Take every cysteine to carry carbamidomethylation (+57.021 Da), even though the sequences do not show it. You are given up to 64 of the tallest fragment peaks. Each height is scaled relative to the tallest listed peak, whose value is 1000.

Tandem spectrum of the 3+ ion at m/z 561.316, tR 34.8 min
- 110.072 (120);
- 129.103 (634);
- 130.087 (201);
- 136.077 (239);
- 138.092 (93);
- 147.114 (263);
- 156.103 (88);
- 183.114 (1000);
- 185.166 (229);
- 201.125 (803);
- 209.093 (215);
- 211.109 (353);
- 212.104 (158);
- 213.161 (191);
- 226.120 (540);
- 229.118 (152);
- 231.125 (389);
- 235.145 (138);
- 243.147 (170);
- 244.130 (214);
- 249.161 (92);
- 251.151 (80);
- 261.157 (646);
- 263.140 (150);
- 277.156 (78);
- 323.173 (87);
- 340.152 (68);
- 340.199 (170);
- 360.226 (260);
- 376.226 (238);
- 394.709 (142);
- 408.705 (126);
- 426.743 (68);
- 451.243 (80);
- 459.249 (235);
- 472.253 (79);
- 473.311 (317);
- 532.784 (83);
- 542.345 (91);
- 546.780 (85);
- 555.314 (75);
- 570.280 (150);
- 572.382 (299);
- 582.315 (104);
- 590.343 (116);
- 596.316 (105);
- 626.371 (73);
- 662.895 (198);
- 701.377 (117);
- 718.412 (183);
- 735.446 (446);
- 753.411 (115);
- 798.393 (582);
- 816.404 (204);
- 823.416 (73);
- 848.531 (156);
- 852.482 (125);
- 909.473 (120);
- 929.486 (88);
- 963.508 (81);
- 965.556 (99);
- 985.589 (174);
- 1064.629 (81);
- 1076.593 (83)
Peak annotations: {"immonium H": 110.07, "y(1)-18": 129.10, "y(1)-17": 130.09, "immonium Y": 136.08, "y(1)": 147.11, "internal-VL-28": 185.17, "a(2)": 201.13, "b(2)-18": 211.11, "internal-PN": 212.10, "internal-VL": 213.16, "b(2)": 229.12, "internal-YV-28": 235.15, "y(2)-18": 243.15, "y(2)-17": 244.13, "internal-IY-28": 249.16, "internal-HI": 251.15, "y(2)": 261.16, "internal-YV": 263.14, "internal-IY": 277.16, "b(3)-18": 340.15, "internal-PNK": 340.20, "y(3)": 360.23, "internal-IYV": 376.23, "b(7)-18(2+)": 408.71, "y(4)": 473.31, "b(9)-18(2+)": 546.78, "precursor-18(3+)": 555.31, "y(5)": 572.38, "internal-PNKHI": 590.34, "b(10)-18(2+)": 596.32, "y(11)(2+)": 662.90, "y(6)-17": 718.41, "y(6)": 735.45, "internal-PNKHIY": 753.41, "b(7)-18": 816.40, "y(7)": 848.53, "b(8)-18": 929.49, "y(8)": 985.59}
Match: EVEPNKHIYVLVNK
Estimated probability: 0.99
Molecular formula: C77H124N20O22; Calculated monoisotopic mass: 1680.9199 Da; Bonds covered: 10 of 13; From protein: Melanoma-associated antigen B10 (MAGEB10, Q96LZ2); Organism: Homo sapiens; Measured neutral mass: 1680.926 Da

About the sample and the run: The analysed material came from Homo sapiens. The peptides result from digestion with trypsin. Acquired with HCD fragmentation.